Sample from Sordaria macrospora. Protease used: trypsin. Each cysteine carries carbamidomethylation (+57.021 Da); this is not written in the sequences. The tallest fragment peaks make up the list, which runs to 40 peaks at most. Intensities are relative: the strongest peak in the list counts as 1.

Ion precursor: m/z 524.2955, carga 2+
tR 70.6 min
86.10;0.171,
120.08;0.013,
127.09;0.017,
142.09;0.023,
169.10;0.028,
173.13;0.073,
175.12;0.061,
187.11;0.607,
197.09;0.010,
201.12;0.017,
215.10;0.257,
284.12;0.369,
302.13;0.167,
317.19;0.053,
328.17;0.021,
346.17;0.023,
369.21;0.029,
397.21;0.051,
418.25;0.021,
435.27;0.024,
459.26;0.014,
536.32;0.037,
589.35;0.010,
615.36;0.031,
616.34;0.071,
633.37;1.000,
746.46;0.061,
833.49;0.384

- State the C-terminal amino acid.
  R, that is, arginine.

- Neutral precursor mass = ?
  A neutral mass of 1046.576 Da follows from (m/z − 1.00728) × 2.

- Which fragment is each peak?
  y1 +R 175.12; y3 +FL 435.27; y4 +T 536.32; y5 +P 633.37; y5²⁺ 317.19; y6 +I 746.46; y7 +S 833.49; b2 +DV 215.10; b3 +S 302.13; y3-NH3 418.25; y5-H2O 615.36; y5-NH3 616.34; b2-H2O 197.09; b3-H2O 284.12; b4-H2O 397.21; a2 187.11; internal SI-CO 173.13; internal SI 201.12; internal PTF-H2O 328.17; internal PTF 346.17; internal IPTF 459.26; immonium L/I 86.10; immonium F 120.08

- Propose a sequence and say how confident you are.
  DVSIPTFLR [99%]

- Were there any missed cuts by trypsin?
  Count: 0.

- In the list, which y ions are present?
  y1, y3, y4, y5, y6 and y7.

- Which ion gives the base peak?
  The peak at m/z 633.37 is assigned to y5, which represents the last 5 residues (PTFLR), charge 1+.

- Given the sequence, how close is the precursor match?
  Theoretical m/z = 524.2953, thus error = +0.4 ppm.